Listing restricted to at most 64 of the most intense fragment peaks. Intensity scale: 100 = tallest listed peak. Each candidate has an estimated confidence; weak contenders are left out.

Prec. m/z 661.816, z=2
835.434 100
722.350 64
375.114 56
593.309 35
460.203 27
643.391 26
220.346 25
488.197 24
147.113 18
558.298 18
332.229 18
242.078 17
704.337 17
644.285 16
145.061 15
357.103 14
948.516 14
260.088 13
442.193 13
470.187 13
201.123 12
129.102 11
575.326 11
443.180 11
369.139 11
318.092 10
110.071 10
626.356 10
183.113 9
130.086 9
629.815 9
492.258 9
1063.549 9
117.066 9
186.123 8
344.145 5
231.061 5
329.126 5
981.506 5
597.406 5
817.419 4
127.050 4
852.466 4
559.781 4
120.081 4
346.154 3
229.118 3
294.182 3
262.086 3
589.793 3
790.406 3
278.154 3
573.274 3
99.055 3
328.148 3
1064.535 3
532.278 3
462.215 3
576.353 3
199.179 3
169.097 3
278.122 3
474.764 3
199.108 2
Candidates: {"GSDDILETC[Carbamidomethyl]K[Carbamidomethyl]K": "90%"}
PTMs: carbamidomethylation on C9 and carbamidomethylation on K10; Molecular formula: C53H91N15O22S; Theoretical neutral mass: 1321.6184 Da; Backbone bonds with an ion: 9 of 10; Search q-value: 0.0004; Protein: GH08937p (ND-24, Q7JYN2); Location: 164-174; Residues the ladder does not order: G1-S2
Ion assignments: 117.07 a2, 127.05 b2-H2O, 129.10 y1-H2O, 130.09 y1-NH3, 145.06 b2, 147.11 y1, 201.12 int(DI-CO), 229.12 int(DI), 231.06 int(DD), 242.08 b3-H2O, 260.09 b3, 262.09 int(TC[Carbamidomethyl]), 318.09 int(SDD), 332.23 y2, 344.15 int(DDI), 346.15 int(C[Carbamidomethyl]K[Carbamidomethyl]), 357.10 b4-H2O, 375.11 b4, 460.20 a5, 470.19 b5-H2O, 474.76 y7^2, 488.20 b5, 492.26 y3, 532.28 y8^2, 589.79 y9^2, 593.31 y4, 704.34 y5-H2O, 722.35 y5, 817.42 y6-H2O, 835.43 y6, 948.52 y7, 1063.55 y8

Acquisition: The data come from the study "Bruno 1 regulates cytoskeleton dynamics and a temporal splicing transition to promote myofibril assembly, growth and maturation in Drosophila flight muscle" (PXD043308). Origin (species): Drosophila melanogaster. Recorded for this sample: material: flight muscle. Digestion enzyme: trypsin. The fragmentation method was HCD, and the measurements were made on Q Exactive HF.